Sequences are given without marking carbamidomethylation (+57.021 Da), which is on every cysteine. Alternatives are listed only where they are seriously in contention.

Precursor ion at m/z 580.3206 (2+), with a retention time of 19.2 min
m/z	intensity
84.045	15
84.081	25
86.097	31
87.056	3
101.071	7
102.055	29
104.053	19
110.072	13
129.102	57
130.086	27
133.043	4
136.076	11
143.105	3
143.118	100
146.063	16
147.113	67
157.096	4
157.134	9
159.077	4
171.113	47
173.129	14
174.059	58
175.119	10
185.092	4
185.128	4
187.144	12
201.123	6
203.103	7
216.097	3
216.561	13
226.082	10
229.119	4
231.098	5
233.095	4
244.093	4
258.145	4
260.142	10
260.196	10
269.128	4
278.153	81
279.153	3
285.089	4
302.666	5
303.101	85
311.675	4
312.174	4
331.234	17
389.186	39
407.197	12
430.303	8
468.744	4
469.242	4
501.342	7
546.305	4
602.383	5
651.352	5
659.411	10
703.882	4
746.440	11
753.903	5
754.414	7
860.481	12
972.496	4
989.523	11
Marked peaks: 147.113 (y1), 260.196 (y2), 331.234 (y3), 430.303 (y4), 501.342 (y5), 602.383 (y6), 659.411 (y7), 746.440 (y8), 860.481 (y9), 989.523 (y10), 171.113 (b2), 129.102 (y1-H2O), 130.086 (y1-NH3), 972.496 (y10-NH3), 143.118 (a2), 84.045 (immonium E-H2O), 84.081 (immonium K-NH3), 86.097 (immonium L/I), 87.056 (immonium N), 102.055 (immonium E)
Matches:
#1 AVENSGTAVALK (prob. 99%)
Calculated monoisotopic mass: 1158.6245 Da | Precursor mass error: +1.9 ppm | Protein match: Proteasome subunit alpha type (EmuJ_000196100, A0A087W0U1) | Taxon: Echinococcus multilocularis | Neutral mass: 1158.627 Da

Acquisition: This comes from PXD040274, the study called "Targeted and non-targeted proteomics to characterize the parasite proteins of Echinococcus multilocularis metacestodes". Sample: Echinococcus multilocularis. Conditions of this sample: material: metacestode vesicle tissue; method: nanoLC C18, Q Exactive, data-dependent label-free. Protease: trypsin. Ion dissociation was performed by HCD.